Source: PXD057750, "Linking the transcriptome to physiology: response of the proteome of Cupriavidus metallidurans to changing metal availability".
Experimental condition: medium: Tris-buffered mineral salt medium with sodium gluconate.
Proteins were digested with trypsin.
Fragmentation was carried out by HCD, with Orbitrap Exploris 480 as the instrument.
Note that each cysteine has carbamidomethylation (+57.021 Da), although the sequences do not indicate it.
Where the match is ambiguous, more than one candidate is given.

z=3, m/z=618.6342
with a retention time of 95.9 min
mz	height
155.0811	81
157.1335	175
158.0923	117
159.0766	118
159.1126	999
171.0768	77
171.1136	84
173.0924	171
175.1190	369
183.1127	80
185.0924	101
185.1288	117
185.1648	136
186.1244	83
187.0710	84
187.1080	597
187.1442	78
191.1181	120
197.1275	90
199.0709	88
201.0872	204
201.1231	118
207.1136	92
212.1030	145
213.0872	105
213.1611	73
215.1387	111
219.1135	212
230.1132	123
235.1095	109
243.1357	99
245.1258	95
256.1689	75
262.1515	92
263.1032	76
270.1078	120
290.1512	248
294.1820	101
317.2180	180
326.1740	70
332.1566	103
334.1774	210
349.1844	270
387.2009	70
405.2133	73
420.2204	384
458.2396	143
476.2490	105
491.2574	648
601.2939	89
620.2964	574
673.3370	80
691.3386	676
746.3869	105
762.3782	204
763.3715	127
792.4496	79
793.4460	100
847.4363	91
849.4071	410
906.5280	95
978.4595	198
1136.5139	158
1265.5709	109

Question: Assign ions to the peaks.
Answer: 175.12 -> y1; 262.15 -> y2; 349.18 -> y3; 420.22 -> y4; 491.26 -> y5; 620.30 -> y6; 691.34 -> y7; 762.38 -> y8; 849.41 -> y9; 978.46 -> y10; 1136.51 -> y12; 1265.57 -> y13; 187.11 -> b2; 334.18 -> b3; 405.21 -> b4; 476.25 -> b5; 158.09 -> y1-NH3; 245.13 -> y2-NH3; 332.16 -> y3-NH3; 387.20 -> b4-H2O; 458.24 -> b5-H2O; 159.11 -> a2; 157.13 -> int AL-CO; 159.08 -> int GT; 173.09 -> int AE-CO; 185.13 -> int AL; 187.07 -> int EG; 191.12 -> int FA-CO; 201.09 -> int AE; 212.10 -> int SAA-H2O; 215.14 -> int LE-CO; 219.11 -> int FA; 230.11 -> int SAA; 243.14 -> int LE; 290.15 -> int FAA

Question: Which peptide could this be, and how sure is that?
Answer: SVFAALEGTESAAEAASSR
Match probability: 0.99
Other candidates: nothing close

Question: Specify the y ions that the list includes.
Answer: y1, y2, y3, y4, y5, y6, y7, y8, y9, y10, y12 and y13.

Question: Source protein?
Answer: DNA-directed RNA polymerase subunit alpha (rpoA, Q1LI63), residues 225 to 243.

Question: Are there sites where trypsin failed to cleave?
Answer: Zero missed sites.

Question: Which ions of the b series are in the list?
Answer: b2, b3, b4 and b5.